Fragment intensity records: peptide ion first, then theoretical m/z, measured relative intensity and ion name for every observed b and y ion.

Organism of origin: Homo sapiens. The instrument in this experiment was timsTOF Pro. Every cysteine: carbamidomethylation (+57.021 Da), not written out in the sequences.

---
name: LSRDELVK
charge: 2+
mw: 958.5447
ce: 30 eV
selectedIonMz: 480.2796
mz: [246.1812, 359.2653, 472.2514, 488.3079, 601.2940, 603.3348, 714.3781, 759.4359, 813.4465, 846.4680]
intensity: [108, 97, 226, 114, 819, 104, 999, 115, 542, 168]
annotation: ["y2", "y3", "b4", "y4", "b5", "y5", "b6", "y6", "b7", "y7"]

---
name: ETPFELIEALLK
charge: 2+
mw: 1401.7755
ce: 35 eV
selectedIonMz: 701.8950
mz: [573.3607, 686.4447, 799.5287, 928.5714, 1075.6398, 1172.6925]
intensity: [999, 951, 749, 975, 678, 844]
annotation: ["y5", "y6", "y7", "y8", "y9", "y10"]

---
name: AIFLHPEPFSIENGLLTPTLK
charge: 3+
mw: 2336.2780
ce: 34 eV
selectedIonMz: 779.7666
mz: [361.2445, 458.2973, 559.3450, 582.3398, 672.4291, 776.8934, 785.5131, 808.4352, 833.4354, 842.5346, 940.5013, 956.5775, 1052.5564, 1085.6201, 1139.5884, 1252.6725, 1381.7151, 1552.7794]
intensity: [512, 478, 370, 302, 999, 512, 487, 366, 526, 487, 599, 356, 429, 244, 429, 253, 136, 151]
annotation: ["y3", "y4", "y5", "b5", "y6", "b14++", "y7", "b7", "b15++", "y8", "b17++", "y9", "b9", "y10", "b10", "b11", "b12", "b14"]

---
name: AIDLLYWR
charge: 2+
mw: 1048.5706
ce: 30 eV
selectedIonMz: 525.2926
mz: [361.1983, 524.2616, 637.3456, 750.4297, 865.4567]
intensity: [788, 999, 845, 807, 692]
annotation: ["y2", "y3", "y4", "y5", "y6"]

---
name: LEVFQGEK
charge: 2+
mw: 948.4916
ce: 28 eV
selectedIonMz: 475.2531
mz: [333.1768, 461.2354, 608.3038, 707.3723, 836.4149]
intensity: [875, 647, 999, 904, 828]
annotation: ["y3", "y4", "y5", "y6", "y7"]

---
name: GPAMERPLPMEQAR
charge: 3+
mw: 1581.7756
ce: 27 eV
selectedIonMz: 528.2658
mz: [226.1186, 357.1591, 471.2473, 503.2572, 613.8192, 634.2977, 642.3028, 679.3394, 714.8580, 731.3505, 844.4346, 852.4396, 941.4873]
intensity: [645, 517, 517, 724, 410, 662, 449, 999, 657, 376, 314, 354, 427]
annotation: ["b3", "b4", "y8++", "y4", "y10++", "y5", "b6", "y11++", "y12++", "y6", "y7", "b8", "y8"]

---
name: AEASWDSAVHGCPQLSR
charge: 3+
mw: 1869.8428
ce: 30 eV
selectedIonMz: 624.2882
mz: [272.1241, 477.7323, 503.2936, 600.3464, 606.3011, 756.8542, 800.3702, 805.3568, 817.3985, 835.8888, 954.4574, 1053.5259]
intensity: [687, 726, 406, 804, 632, 726, 999, 429, 351, 796, 351, 304]
annotation: ["b3", "y8++", "y4", "y5", "y11++", "y13++", "y14++", "b15++", "y7", "y15++", "y8", "y9"]

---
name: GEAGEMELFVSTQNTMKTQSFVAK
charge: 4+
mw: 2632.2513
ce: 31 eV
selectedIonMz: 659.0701
mz: [444.1725, 454.7636, 908.5200, 1039.5604]
intensity: [487, 551, 999, 350]
annotation: ["b5", "y8++", "y8", "y9"]